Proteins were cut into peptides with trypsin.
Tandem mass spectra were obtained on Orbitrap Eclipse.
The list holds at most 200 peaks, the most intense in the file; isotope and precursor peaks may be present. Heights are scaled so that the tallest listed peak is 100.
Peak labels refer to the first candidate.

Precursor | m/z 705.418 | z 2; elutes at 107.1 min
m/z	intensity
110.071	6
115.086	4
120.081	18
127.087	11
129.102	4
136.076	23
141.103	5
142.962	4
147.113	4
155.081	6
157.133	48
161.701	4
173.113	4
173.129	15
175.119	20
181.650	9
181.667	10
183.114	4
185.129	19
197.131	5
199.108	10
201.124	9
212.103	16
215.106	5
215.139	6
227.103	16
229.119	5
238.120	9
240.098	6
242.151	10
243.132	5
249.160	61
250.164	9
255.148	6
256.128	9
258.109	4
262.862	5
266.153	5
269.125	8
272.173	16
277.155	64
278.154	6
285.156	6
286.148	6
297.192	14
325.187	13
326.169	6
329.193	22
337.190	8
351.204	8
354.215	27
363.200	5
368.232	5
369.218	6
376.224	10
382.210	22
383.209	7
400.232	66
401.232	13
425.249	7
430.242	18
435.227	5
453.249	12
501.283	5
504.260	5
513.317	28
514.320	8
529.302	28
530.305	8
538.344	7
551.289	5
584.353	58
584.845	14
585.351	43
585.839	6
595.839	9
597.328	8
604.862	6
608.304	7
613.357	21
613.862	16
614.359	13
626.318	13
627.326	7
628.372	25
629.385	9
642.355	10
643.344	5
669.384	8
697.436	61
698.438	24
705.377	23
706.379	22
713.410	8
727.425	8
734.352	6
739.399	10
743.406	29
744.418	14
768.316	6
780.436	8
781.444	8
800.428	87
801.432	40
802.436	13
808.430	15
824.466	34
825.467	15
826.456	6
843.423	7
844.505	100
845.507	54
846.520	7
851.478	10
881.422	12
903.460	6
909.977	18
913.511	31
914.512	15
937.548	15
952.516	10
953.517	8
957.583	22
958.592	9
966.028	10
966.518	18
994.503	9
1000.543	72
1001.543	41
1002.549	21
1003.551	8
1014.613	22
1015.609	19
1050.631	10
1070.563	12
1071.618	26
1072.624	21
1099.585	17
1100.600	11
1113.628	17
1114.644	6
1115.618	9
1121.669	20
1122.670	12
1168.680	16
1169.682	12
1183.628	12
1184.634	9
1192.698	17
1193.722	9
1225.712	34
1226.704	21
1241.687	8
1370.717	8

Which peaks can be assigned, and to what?
mz,ion
175.119,y1 +R
400.232,y4 +PGA
513.317,y5 +L
584.353,y6 +A
697.436,y7 +L
844.505,y8 +F
957.583,y9 +L
1014.613,y10 +G
1168.680,y12 +PG
584.845,y12^2
1225.712,y13 +G
613.357,y13^2
185.129,b2 +AI
242.151,b3 +G
453.249,b6 +PGG
286.148,y3-NH3
157.133,a2
425.249,a6
212.103,int. GPG
269.125,int. GPGG
325.187,int. IGPG
120.081,immonium F
401.232,y4 13C
514.320,y5 13C
585.351,y6 13C
613.862,y13^2 13C
614.359,y13^2 13C2
698.438,y7 13C
845.507,y8 13C
958.592,y9 13C
1015.609,y10 13C
1169.682,y12 13C
1226.704,y13 13C

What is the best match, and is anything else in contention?
AIGPGGLFLALPGAR
Certainty: very strong
Alternative assignments: n/a
Further peaks fit a co-eluting peptide: LYVPASIEQISLGDVVTGPR (3+, m/z 705.39): y2 272.173, b2 277.155, y3 329.193, b3 376.224, y4 430.242, y7 743.406, y8 800.428, y9 913.511, y10 1000.543, y11 1113.628, y12 1241.687